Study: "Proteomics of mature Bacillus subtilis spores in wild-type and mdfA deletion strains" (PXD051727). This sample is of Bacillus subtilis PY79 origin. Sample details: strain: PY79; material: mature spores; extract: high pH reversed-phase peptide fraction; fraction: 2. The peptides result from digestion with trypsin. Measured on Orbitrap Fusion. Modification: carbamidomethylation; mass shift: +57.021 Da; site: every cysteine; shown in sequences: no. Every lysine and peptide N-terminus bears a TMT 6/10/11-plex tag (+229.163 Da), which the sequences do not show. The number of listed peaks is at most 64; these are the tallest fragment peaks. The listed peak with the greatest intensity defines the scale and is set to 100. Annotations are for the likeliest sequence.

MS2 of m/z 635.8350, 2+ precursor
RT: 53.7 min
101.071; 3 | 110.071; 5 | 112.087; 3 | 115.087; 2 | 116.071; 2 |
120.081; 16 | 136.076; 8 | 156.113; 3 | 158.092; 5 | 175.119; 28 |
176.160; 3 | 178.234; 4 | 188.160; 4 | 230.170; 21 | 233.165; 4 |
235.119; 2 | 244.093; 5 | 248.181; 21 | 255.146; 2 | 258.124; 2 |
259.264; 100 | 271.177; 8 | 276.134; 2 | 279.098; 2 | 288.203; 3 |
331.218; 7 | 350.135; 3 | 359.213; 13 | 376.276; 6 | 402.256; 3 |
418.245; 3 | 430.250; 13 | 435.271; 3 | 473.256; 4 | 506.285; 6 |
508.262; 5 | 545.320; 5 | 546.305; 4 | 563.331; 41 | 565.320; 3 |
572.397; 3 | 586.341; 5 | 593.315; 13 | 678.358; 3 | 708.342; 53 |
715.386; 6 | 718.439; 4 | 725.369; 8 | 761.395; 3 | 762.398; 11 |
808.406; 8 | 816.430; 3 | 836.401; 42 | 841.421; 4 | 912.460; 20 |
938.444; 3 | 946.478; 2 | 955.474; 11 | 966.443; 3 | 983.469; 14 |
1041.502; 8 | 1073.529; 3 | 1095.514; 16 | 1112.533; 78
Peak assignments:
y1+ +R	175.119
y2+ +L	288.203
y3+ +F	435.271
y4+ +Q	563.331
y5+ +N[Deamidated]	678.358
y6+ +Y	841.421
y7+ +A	912.460
b1+ +E	359.213
b2+ +A	430.250
b3+ +Y	593.315
b4+ +N[Deamidated]	708.342
b5+ +Q	836.401
b6+ +F	983.469
y1-NH3+	158.092
y2-NH3+	271.177
y3-NH3+	418.245
y4-H2O+	545.320
y4-NH3+	546.305
b6-NH3+	966.443
a1+	331.218
a2+	402.256
a3+	565.320
a5+	808.406
a6+	955.474
int N[Deamidated]Q	244.093
int QF	276.134
int YN[Deamidated]	279.098
int AYN[Deamidated]	350.135
Imm-Q	101.071
Imm-R-NH3	112.087
Imm-F	120.081
Imm-Y	136.076
cleaved tag	230.170
Peptide matches:
* EAYN[Deamidated]QFLR: confident, 99%
Chemical formula: C55[13C]4H88N13[15N]O17
Monoisotopic mass: 1269.6556 Da
Explained intensity: 53%
Backbone bonds with an ion: 7 of 7
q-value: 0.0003
Observed mass: 1269.655 Da
Stretches of unproven order: none